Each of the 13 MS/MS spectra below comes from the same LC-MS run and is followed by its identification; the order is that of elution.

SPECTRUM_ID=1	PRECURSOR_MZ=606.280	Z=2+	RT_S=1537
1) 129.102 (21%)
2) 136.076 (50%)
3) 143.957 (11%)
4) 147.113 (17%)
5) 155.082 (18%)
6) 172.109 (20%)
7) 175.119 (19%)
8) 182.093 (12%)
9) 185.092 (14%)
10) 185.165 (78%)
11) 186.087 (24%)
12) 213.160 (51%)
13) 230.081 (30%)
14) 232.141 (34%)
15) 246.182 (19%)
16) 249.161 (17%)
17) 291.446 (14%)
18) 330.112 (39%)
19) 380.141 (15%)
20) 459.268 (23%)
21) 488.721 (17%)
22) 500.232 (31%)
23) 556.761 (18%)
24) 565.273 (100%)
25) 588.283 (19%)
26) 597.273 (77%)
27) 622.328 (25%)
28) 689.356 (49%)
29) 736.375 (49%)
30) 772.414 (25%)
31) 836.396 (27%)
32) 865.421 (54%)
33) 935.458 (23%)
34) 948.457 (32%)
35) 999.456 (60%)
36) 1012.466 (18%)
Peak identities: 175.119 (y1), 232.141 (y2), 459.268 (y4), 622.328 (y5), 736.375 (y6), 865.421 (y7), 948.457 (y8-CH4SO), 182.093 (b2-H2O), 330.112 (b3-NH3), 172.109 (a2), 597.273 (p-H2O++), 136.076 (immonium Y)
Plausible peptides:
  QAM[Oxidation]ENYNIGR (99%)

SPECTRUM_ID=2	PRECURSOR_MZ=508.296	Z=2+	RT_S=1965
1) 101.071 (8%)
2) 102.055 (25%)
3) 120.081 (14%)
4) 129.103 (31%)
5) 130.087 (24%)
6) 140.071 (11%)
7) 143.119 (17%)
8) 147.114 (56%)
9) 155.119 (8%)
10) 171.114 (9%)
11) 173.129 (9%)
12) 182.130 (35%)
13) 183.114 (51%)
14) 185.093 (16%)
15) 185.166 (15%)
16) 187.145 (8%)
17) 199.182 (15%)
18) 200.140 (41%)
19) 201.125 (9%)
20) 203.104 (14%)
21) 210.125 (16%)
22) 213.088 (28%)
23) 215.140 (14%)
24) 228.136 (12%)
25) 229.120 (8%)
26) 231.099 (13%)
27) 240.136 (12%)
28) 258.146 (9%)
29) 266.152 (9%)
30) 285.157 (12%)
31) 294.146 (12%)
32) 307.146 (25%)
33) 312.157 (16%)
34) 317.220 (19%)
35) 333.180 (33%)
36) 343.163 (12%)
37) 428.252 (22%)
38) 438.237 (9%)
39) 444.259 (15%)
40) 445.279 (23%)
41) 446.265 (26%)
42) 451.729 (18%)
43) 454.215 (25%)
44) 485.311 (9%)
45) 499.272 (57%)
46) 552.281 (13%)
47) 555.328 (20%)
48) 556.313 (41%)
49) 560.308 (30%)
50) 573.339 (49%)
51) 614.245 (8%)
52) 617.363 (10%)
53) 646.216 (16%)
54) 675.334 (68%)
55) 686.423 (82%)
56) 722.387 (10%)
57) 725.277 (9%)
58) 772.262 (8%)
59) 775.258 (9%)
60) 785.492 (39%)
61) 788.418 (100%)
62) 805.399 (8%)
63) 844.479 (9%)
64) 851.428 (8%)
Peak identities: 147.114 (y1), 317.220 (y3), 445.279 (y4), 573.339 (y5), 686.423 (y6), 785.492 (y7), 231.099 (b2), 129.103 (y1-H2O), 130.087 (y1-NH3), 428.252 (y4-NH3), 556.313 (y5-NH3), 213.088 (b2-H2O), 312.157 (b3-H2O), 102.055 (a1), 203.104 (a2), 101.071 (immonium Q)
Plausible peptides:
  ETVIQQGLK (99%)

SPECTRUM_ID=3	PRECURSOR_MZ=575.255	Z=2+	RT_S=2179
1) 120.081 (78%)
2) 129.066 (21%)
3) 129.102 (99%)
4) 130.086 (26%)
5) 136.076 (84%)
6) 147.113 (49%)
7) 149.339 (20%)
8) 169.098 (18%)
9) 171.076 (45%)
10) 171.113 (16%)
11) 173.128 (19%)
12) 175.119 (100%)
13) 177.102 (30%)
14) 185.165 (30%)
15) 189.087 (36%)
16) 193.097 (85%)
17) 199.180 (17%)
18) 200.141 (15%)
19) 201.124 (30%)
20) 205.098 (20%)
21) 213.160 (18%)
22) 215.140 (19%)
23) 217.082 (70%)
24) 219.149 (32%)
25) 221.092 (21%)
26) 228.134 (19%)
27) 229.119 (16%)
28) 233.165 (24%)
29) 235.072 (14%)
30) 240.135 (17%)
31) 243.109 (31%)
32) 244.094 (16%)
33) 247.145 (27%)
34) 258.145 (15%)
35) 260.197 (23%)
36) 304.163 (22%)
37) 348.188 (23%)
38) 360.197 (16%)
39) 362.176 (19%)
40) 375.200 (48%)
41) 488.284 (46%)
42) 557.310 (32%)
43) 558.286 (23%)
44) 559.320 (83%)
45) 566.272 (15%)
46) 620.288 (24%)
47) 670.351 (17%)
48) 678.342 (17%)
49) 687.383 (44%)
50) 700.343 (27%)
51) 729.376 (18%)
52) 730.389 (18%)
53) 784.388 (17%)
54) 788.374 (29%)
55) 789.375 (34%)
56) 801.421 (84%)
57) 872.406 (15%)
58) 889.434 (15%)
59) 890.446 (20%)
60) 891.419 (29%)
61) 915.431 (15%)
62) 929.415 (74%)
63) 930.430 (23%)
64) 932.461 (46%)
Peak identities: 175.119 (y1), 700.343 (y5), 929.415 (y8), 221.092 (b2), 193.097 (a2), 120.081 (immonium F), 136.076 (immonium Y)
Plausible peptides:
  GYGGDSYFQR (90%)

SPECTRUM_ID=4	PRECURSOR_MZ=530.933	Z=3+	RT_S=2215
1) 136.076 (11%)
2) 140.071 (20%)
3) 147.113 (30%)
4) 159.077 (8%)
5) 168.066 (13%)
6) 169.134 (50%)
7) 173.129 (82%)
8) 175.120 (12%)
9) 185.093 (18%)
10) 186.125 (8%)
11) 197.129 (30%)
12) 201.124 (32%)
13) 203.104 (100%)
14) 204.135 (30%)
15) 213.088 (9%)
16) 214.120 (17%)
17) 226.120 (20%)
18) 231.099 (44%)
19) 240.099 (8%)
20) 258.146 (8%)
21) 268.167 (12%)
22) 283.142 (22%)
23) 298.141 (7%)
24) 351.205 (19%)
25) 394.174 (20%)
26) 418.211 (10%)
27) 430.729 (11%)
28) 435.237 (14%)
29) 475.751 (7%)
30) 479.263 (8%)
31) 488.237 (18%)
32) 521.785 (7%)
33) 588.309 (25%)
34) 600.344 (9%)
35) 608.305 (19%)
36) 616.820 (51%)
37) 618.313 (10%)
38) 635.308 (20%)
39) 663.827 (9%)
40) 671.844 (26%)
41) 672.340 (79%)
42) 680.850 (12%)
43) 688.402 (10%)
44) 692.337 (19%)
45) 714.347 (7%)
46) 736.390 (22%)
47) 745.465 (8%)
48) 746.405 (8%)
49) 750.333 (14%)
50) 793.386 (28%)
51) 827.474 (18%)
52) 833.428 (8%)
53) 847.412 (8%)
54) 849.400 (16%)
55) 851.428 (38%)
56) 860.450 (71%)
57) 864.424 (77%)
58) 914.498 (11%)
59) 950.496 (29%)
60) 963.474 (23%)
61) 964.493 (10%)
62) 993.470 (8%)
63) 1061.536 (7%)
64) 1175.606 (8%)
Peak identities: 175.120 (y1), 608.305 (y5), 851.428 (y7), 950.496 (y8), 475.751 (y8++), 1175.606 (y10), 588.309 (y10++), 616.820 (y11++), 680.850 (y12++), 231.099 (b2), 833.428 (y7-H2O), 1061.536 (y9-NH3), 671.844 (y12-H2O++), 672.340 (y12-NH3++), 213.088 (b2-H2O), 203.104 (a2)
Plausible peptides:
  TEQGPQVDKTQFGR (90%)

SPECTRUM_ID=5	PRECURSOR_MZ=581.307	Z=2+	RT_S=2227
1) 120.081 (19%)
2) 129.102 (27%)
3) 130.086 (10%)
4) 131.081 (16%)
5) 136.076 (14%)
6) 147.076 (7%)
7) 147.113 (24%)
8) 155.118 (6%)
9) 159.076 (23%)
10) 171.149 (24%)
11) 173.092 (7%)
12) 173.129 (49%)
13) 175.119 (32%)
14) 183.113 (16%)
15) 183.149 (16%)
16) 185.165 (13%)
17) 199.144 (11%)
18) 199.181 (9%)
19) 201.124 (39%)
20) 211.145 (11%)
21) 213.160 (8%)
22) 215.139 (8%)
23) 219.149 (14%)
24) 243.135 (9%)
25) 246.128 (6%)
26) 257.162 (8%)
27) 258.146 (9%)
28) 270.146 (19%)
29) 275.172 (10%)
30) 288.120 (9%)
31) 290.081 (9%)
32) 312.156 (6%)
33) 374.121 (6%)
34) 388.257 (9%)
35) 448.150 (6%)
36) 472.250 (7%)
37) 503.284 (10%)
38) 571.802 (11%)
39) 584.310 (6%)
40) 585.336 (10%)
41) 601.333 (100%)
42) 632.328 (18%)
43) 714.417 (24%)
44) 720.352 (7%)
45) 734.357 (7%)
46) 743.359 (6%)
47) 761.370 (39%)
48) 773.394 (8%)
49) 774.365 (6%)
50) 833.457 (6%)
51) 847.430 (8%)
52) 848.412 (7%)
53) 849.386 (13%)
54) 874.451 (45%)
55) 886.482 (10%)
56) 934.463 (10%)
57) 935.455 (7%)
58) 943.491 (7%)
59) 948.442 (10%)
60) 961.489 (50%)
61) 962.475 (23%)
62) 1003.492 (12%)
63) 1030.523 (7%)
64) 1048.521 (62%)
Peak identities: 147.113 (y1), 275.172 (y2), 388.257 (y3), 503.284 (y4), 632.328 (y5), 761.370 (y6), 874.451 (y7), 961.489 (y8), 1048.521 (y9), 201.124 (b2), 129.102 (y1-H2O), 130.086 (y1-NH3), 257.162 (y2-H2O), 258.146 (y2-NH3), 743.359 (y6-H2O), 183.113 (b2-H2O), 270.146 (b3-H2O), 173.129 (a2), 215.139 (LE-CO internal), 243.135 (LE internal), 374.121 (EED internal)
Plausible peptides:
  ISSLEEDLQK (99%)

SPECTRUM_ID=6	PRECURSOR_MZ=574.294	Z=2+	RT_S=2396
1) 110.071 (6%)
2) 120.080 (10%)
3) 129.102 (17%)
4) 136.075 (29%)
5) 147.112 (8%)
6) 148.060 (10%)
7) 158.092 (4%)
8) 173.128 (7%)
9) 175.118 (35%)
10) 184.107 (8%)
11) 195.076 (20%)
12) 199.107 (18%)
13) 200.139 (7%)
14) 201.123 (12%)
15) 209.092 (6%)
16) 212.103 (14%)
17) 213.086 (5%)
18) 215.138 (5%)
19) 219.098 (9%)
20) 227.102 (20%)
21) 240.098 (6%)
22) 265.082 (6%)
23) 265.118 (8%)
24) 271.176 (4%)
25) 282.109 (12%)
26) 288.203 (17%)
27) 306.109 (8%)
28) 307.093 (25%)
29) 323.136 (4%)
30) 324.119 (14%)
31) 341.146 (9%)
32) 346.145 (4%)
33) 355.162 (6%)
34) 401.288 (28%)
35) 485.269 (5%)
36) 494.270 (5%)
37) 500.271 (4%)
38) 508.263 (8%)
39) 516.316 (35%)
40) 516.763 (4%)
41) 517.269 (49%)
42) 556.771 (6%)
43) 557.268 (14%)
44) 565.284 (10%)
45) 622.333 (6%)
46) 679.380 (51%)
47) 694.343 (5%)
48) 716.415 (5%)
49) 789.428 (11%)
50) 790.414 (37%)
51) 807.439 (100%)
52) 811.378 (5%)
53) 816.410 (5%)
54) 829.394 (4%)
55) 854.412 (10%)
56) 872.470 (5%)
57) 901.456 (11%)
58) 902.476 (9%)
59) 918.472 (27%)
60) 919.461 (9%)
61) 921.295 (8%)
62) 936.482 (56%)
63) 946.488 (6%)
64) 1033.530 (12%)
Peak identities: 175.118 (y1), 288.203 (y2), 401.288 (y3), 516.316 (y4), 679.380 (y5), 807.439 (y6), 936.482 (y7), 1033.530 (y8), 517.269 (y8++), 212.103 (b2), 341.146 (b3), 158.092 (y1-NH3), 271.176 (y2-NH3), 789.428 (y6-H2O), 790.414 (y6-NH3), 918.472 (y7-H2O), 919.461 (y7-NH3), 508.263 (y8-H2O++), 195.076 (b2-NH3), 323.136 (b3-H2O), 324.119 (b3-NH3), 184.107 (a2), 565.284 (p-H2O++), 199.107 (PE-CO internal), 209.092 (PE-H2O internal), 227.102 (PE internal), 355.162 (PEQ internal), 136.075 (immonium Y)
Plausible peptides:
  NPEQYDLIR (99%)

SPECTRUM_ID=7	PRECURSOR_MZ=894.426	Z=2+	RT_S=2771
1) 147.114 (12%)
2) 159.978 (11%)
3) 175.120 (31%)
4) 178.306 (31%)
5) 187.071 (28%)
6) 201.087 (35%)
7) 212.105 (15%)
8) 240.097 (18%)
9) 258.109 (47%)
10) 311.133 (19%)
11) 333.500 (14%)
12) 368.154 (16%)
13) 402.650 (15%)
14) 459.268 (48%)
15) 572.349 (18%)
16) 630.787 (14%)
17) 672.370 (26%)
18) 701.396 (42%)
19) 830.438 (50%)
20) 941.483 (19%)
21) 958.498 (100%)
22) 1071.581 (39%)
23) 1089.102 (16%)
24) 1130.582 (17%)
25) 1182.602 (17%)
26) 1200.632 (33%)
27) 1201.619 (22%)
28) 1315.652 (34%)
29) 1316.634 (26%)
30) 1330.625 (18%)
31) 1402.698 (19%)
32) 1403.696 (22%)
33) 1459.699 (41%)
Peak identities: 175.120 (y1), 459.268 (y4), 572.349 (y5), 701.396 (y6), 830.438 (y7), 958.498 (y8), 1071.581 (y9), 1200.632 (y10), 1315.652 (y11), 1459.699 (y13), 187.071 (b2), 258.109 (b3), 240.097 (b3-H2O), 311.133 (b4-H2O), 368.154 (b5-H2O)
Plausible peptides:
  EGAAGSDEIQEEIANVR (99%)

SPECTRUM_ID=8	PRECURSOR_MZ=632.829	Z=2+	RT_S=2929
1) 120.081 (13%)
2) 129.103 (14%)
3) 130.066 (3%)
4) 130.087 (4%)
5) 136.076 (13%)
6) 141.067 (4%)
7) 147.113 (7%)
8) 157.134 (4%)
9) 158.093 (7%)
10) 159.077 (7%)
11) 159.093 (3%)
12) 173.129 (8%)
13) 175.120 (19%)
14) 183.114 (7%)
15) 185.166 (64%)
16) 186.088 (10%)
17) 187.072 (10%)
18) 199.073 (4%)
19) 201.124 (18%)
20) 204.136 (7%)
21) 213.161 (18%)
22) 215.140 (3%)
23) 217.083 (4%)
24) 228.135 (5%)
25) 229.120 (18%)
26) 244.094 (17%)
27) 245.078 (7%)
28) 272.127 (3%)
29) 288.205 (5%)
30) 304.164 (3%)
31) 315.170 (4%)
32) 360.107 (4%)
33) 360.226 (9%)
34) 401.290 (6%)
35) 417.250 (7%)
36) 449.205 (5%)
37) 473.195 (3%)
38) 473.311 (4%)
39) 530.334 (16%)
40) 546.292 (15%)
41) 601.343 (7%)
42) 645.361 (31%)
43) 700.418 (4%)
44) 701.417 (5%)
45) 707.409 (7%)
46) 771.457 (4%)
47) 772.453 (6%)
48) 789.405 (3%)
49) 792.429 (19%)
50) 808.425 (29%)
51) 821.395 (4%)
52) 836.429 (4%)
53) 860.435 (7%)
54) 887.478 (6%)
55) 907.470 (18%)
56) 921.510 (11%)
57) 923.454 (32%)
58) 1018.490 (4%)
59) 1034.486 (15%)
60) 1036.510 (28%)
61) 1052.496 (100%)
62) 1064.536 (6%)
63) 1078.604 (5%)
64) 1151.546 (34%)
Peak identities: 147.113 (y1), 789.405 (y7), 860.435 (y8), 1064.536 (y10), 1151.546 (y11), 201.124 (b2), 129.103 (y1-H2O), 130.087 (y1-NH3), 183.114 (b2-H2O), 173.129 (a2), 120.081 (immonium F)
Plausible peptides:
  ISGFADDVEALK (90%)

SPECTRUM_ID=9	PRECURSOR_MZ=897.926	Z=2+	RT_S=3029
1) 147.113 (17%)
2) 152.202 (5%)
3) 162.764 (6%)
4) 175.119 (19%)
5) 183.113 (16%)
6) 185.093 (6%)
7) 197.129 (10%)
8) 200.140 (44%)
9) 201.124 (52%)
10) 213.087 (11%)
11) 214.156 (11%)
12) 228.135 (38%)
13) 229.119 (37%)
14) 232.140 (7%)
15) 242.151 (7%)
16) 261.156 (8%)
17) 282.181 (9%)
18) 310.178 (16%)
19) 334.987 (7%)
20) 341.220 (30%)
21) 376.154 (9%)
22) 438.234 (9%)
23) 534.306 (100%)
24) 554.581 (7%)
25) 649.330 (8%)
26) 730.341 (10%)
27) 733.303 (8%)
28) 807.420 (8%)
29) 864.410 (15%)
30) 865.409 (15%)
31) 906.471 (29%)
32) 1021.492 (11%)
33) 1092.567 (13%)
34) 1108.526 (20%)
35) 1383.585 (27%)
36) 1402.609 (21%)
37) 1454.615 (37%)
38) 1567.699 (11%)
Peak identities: 175.119 (y1), 534.306 (y4), 649.330 (y5), 906.471 (y8), 1021.492 (y9), 1108.526 (y10), 1383.585 (y12), 1454.615 (y13), 1567.699 (y14), 228.135 (b2), 341.220 (b3), 200.140 (a2), 183.113 (LS-H2O internal), 185.093 (DP-CO internal), 201.124 (LS internal), 213.087 (DP internal)
Plausible peptides:
  NLLAC[Carbamidomethyl]DSDGLSDPYVR (99%)

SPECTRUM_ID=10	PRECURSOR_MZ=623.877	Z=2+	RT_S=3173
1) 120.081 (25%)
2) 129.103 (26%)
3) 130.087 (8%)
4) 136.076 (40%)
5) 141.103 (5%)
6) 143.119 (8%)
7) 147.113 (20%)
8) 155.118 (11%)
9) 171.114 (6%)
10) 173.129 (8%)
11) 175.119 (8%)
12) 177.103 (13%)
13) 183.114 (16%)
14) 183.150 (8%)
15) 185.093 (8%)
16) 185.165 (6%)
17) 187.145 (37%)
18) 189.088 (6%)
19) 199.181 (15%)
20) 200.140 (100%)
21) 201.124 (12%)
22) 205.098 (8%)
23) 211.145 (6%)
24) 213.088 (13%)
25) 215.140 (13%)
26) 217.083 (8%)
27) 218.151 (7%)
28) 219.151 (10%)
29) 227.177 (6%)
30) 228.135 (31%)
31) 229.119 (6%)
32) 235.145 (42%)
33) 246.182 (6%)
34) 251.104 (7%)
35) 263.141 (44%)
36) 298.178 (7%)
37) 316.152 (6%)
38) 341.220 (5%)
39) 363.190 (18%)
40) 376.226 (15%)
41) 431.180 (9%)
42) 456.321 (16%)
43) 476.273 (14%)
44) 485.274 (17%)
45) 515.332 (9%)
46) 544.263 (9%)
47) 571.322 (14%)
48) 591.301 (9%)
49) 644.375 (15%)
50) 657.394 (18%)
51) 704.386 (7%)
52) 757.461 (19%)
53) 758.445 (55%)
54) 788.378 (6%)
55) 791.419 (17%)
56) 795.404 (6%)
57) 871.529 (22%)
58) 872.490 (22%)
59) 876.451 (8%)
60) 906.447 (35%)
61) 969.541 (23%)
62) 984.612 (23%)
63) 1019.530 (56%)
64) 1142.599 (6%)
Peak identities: 147.113 (y1), 246.182 (y2), 456.321 (y4), 758.445 (y8), 871.529 (y9), 984.612 (y10), 263.141 (b2), 376.226 (b3), 129.103 (y1-H2O), 130.087 (y1-NH3), 235.145 (a2), 298.178 (SPL internal), 136.076 (immonium Y)
Plausible peptides:
  YVLIASGSPLVK (99%)

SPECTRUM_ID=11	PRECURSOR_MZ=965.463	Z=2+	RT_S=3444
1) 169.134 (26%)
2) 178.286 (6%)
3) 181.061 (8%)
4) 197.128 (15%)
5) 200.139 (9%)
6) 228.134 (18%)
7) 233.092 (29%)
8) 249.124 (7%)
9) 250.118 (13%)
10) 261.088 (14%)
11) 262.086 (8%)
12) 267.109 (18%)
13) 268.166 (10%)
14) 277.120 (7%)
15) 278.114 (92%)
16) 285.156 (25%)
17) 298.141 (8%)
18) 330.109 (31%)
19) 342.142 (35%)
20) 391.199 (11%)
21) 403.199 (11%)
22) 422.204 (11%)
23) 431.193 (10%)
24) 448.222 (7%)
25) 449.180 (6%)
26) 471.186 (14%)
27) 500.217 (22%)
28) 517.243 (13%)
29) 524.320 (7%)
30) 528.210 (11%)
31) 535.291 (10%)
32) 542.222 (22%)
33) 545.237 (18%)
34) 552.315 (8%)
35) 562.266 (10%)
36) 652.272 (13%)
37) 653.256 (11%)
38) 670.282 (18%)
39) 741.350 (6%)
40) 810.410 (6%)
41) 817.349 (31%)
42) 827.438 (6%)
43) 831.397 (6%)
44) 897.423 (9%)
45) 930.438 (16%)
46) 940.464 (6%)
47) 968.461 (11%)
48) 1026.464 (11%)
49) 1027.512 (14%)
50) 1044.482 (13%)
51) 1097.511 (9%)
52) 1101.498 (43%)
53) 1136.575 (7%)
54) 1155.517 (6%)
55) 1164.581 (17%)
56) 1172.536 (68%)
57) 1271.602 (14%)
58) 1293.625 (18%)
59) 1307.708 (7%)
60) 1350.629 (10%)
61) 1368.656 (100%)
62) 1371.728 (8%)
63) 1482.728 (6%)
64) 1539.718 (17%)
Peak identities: 342.142 (y3), 471.186 (y4), 542.222 (y5), 670.282 (y6), 817.349 (y7), 930.438 (y8), 1044.482 (y9), 1101.498 (y10), 1172.536 (y11), 1271.602 (y12), 1368.656 (y13), 1539.718 (y15), 278.114 (b2), 391.199 (b3), 448.222 (b4), 562.266 (b5), 652.272 (y6-H2O), 653.256 (y6-NH3), 1026.464 (y9-H2O), 1155.517 (y11-NH3), 261.088 (b2-NH3), 431.193 (b4-NH3), 545.237 (b5-NH3), 250.118 (a2), 169.134 (PV-CO internal), 197.128 (PV internal), 200.139 (NL-CO internal), 228.134 (NL internal), 267.109 (EH internal), 268.166 (PVA internal), 285.156 (NLG internal), 552.315 (PVAGNL internal)
Plausible peptides:
  YNLGNPVAGNLFQAEHEG (99%)

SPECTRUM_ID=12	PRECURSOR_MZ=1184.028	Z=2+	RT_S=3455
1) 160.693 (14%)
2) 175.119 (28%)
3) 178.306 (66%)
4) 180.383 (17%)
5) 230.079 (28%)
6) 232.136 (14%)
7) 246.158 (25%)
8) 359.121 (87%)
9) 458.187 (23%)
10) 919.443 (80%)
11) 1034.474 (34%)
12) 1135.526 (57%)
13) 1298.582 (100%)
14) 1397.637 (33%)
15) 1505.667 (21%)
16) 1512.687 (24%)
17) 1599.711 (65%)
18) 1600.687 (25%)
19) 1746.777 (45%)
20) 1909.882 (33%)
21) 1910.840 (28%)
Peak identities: 175.119 (y1), 246.158 (y2), 919.443 (y8), 1034.474 (y9), 1135.526 (y10), 1298.582 (y11), 1397.637 (y12), 1512.687 (y13), 1599.711 (y14), 1746.777 (y15), 1909.882 (y16), 230.079 (b3), 359.121 (b4), 458.187 (b5)
Plausible peptides:
  DGGEVYFSDVYTDTNLSEEAR (90%)

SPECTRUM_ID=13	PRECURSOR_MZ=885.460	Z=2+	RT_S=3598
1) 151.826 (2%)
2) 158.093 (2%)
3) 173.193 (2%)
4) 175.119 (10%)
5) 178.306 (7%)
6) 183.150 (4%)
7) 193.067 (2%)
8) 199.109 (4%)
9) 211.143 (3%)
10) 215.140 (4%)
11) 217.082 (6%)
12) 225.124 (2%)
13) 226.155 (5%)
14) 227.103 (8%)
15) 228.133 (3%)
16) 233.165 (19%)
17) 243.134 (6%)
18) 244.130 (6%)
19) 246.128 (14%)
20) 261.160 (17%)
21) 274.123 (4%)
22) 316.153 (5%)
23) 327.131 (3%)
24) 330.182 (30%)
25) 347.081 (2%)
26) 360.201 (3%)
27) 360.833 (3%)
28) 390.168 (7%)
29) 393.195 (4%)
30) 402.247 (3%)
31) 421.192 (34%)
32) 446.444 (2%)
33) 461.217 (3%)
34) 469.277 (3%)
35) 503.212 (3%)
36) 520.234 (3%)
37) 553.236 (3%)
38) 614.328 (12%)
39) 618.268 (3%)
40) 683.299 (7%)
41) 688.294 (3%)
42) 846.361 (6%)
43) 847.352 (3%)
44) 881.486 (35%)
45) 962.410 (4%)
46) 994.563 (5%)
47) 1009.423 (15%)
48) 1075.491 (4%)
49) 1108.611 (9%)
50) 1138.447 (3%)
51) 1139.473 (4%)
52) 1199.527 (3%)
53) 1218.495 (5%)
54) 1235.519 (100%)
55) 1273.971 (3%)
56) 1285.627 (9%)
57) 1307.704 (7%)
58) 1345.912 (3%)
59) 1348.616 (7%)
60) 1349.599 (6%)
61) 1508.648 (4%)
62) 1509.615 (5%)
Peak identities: 175.119 (y1), 402.247 (y3), 614.328 (y5), 881.486 (y8), 994.563 (y9), 1108.611 (y10), 1307.704 (y12), 217.082 (b2), 316.153 (b3), 158.093 (y1-NH3)
Plausible peptides:
  SEVFAQNLPGIPDNIR (90%)

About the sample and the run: Protein cleavage by trypsin. Instrument | Orbitrap Fusion Lumos.